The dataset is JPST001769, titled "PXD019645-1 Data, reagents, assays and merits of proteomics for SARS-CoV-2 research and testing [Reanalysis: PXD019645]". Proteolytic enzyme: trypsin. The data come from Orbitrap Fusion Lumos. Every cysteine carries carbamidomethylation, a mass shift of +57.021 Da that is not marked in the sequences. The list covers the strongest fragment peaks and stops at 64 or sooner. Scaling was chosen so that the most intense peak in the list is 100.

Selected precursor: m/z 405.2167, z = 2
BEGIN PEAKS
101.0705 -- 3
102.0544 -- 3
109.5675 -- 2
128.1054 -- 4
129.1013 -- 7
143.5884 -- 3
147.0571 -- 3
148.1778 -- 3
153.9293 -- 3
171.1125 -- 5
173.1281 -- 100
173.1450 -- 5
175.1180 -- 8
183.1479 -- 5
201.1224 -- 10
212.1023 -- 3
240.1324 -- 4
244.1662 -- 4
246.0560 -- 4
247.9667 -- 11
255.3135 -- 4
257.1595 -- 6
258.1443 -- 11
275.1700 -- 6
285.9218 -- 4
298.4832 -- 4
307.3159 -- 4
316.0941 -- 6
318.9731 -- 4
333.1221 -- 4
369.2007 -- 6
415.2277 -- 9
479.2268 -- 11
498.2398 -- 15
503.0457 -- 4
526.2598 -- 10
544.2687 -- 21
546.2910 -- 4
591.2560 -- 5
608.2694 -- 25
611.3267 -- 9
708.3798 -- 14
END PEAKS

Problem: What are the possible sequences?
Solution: TPLEGHR
Confidence in the match: 0.98
Alternatives: none

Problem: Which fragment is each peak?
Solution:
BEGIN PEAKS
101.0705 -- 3 unassigned
102.0544 -- 3 immonium E
109.5675 -- 2 unassigned
128.1054 -- 4 unassigned
129.1013 -- 7 unassigned
143.5884 -- 3 unassigned
147.0571 -- 3 unassigned
148.1778 -- 3 unassigned
153.9293 -- 3 unassigned
171.1125 -- 5 a2
173.1281 -- 100 unassigned
173.1450 -- 5 unassigned
175.1180 -- 8 y1
183.1479 -- 5 unassigned
201.1224 -- 10 unassigned
212.1023 -- 3 unassigned
240.1324 -- 4 unassigned
244.1662 -- 4 unassigned
246.0560 -- 4 unassigned
247.9667 -- 11 unassigned
255.3135 -- 4 unassigned
257.1595 -- 6 unassigned
258.1443 -- 11 unassigned
275.1700 -- 6 unassigned
285.9218 -- 4 unassigned
298.4832 -- 4 unassigned
307.3159 -- 4 unassigned
316.0941 -- 6 unassigned
318.9731 -- 4 unassigned
333.1221 -- 4 unassigned
369.2007 -- 6 y3
415.2277 -- 9 unassigned
479.2268 -- 11 unassigned
498.2398 -- 15 y4
503.0457 -- 4 unassigned
526.2598 -- 10 unassigned
544.2687 -- 21 unassigned
546.2910 -- 4 unassigned
591.2560 -- 5 unassigned
608.2694 -- 25 unassigned
611.3267 -- 9 y5
708.3798 -- 14 y6
END PEAKS